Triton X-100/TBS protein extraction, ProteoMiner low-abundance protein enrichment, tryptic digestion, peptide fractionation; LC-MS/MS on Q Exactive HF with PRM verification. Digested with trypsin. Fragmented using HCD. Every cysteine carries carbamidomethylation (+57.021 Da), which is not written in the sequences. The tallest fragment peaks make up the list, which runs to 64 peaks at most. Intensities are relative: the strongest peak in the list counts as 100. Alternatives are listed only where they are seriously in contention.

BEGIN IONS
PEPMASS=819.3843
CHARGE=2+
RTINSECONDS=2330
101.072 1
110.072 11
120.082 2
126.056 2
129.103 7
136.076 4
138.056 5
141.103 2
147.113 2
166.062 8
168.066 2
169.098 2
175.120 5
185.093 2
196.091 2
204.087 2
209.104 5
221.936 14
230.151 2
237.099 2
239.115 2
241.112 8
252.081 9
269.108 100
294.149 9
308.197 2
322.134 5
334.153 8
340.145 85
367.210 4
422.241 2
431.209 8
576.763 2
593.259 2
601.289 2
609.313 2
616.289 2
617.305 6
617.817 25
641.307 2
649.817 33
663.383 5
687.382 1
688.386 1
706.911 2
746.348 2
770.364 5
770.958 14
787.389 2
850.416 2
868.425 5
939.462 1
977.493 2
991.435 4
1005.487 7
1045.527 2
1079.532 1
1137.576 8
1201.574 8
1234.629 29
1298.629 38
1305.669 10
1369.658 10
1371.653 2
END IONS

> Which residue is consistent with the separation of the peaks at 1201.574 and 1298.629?
The spacing of 97.055 matches proline (P), whose residue mass is 97.053.

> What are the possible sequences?
MHAPPINMESVHM(ox)K
Conf.: almost certain

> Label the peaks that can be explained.
110.072,immonium H
129.103,y1-H2O
141.103,AP-CO internal
147.113,y1
169.098,AP internal
209.104,HA internal
230.151,y2-CH4SO
241.112,a2
269.108,b2
294.149,y2
308.197,PPI internal
322.134,b3-H2O
340.145,b3
367.210,y3-CH4SO
422.241,PPIN internal
431.209,y3
601.289,y10^2
617.305,y5
617.817,y11-CH4SO^2
641.307,y11-NH3^2
649.817,y11^2
746.348,y6
787.389,p-CH4SO^2
991.435,y8
1137.576,y10-CH4SO
1201.574,y10
1234.629,y11-CH4SO
1298.629,y11
1305.669,y12-CH4SO
1369.658,y12

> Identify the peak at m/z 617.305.
The signal at m/z 617.305 is annotated y5: the last 5 residues (SVHMK), charge 1+.

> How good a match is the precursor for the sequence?
From the calculated m/z, 819.3835, an error of +1.0 ppm follows.

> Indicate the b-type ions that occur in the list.
b2 and b3.

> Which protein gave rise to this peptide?
Coatomer subunit delta (ARCN1, P48444), residues 264 to 277.